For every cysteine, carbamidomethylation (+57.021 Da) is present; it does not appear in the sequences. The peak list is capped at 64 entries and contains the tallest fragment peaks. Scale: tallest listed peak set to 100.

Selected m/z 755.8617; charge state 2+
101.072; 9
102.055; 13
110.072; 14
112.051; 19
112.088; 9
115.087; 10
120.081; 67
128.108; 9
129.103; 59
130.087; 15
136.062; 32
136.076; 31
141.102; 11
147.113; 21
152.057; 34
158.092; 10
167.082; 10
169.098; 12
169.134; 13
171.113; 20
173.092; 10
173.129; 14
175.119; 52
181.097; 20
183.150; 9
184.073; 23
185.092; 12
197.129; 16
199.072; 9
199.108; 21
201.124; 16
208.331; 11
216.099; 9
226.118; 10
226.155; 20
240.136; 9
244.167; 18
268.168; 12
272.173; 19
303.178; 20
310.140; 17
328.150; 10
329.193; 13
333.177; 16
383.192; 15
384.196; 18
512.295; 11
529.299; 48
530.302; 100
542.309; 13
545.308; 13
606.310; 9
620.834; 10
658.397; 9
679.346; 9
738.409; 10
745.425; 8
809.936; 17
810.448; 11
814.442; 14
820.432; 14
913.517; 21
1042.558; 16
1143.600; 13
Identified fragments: 101.07 -> imm. Q, 102.06 -> imm. E, 112.09 -> imm. R-NH3, 158.09 -> y1-NH3, 173.09 -> b2, 175.12 -> y1, 303.18 -> y2, 545.31 -> y4, 620.83 -> y11-H3PO4(2+), 658.40 -> y5, 745.43 -> y6, 814.44 -> y7-H3PO4, 913.52 -> y8-H3PO4, 1042.56 -> y9-H3PO4, 1143.60 -> y10-H3PO4
Assignment: ATPTEVS(ph)SILEQR
Chance of being right: 98%
Modified residues: phosphorylation on S7
Elemental formula: C60H104N17O26P
Measured neutral mass: 1509.709 Da

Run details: The specimen is from Neurospora crassa. The sample: strain: FGSC 2489; genotype: wild type; medium: Vogel's salts, pre-grown on 2% sucrose; treatment: D-xylose; dose: 2 mM; time: 2 minute; extract: IMAC phosphopeptide enrichment. Acquisition was done on Q Exactive.